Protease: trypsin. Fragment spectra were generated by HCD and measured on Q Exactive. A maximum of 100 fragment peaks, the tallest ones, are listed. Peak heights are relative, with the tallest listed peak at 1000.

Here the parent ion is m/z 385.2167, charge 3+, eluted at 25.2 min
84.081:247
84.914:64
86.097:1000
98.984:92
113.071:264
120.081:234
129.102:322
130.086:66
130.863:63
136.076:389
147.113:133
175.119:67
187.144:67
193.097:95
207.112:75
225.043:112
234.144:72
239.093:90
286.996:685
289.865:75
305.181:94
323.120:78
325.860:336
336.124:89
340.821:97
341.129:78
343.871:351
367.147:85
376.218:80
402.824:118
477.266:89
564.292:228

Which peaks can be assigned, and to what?
147.11	y1 +K
234.14	y2 +S
305.18	y3 +A
376.22	y4 +A
477.27	y5 +T
564.29	b4
129.10	y1-H2O
130.09	y1-NH3
84.08	Imm-K-NH3
86.10	Imm-L/I
120.08	Imm-F
136.08	Imm-Y

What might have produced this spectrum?
1) FRPYLTAASK | confident, 99%

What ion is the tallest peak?
Ion: Imm-L/I. m/z: 86.097. Corresponds to the immonium ion of leucine or isoleucine.

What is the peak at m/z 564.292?
m/z 564.292 is due to b4, that is, the first 4 residues (FRPY), charge 1+.